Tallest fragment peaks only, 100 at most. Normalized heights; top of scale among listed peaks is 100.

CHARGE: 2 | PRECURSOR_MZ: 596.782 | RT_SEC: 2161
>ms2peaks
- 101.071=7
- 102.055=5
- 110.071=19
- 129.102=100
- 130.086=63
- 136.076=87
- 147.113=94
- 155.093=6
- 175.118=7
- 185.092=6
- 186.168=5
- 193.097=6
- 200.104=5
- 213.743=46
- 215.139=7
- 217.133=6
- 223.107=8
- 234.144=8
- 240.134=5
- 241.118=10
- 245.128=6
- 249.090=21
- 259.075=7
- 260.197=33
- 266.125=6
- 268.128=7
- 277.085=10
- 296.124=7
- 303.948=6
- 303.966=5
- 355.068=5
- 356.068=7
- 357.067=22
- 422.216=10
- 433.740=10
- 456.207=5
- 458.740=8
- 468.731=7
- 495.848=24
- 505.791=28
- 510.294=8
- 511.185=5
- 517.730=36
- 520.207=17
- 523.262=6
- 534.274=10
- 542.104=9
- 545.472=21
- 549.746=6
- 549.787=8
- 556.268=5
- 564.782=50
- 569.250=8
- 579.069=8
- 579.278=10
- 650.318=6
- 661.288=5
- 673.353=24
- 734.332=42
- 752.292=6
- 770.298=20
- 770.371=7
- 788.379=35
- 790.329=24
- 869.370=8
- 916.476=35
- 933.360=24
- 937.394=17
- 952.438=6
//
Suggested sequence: M(ox)EKDYSYLK
Estimated probability: 99%
Molecular formula: C53H81N11O18S
Explained intensity: 56%
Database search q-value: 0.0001
Protein: Cytospin-B (Specc1, Q5SXY1)
Neutral mass: 1191.549 Da
Order not shown by the fragments: none
Assigned peaks: 102.055: imm E | 129.102: y1-H2O | 130.086: y1-NH3 | 136.076: imm Y | 147.113: y1 | 249.090: a2 | 259.075: b2-H2O | 260.197: y2 | 277.085: b2 | 456.207: b4-CH4SO | 458.740: y7^2+ | 510.294: y4 | 520.207: b4 | 523.262: y8^2+ | 564.782: prec-CH4SO^2+ | 673.353: y5 | 752.292: b6-H2O | 770.298: b6 | 770.371: y6-H2O | 788.379: y6 | 869.370: b7-CH4SO | 916.476: y7 | 933.360: b7

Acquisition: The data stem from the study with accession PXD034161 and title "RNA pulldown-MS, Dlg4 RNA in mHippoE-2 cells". Sample: Mus musculus. Sample conditions: strain: mHippoE-2; material: hippocampal cell line lysate; extract: RNA pulldown, streptavidin-agarose, biotin elution. Proteins were subjected to digestion with trypsin. Spectrometer: Q Exactive HF.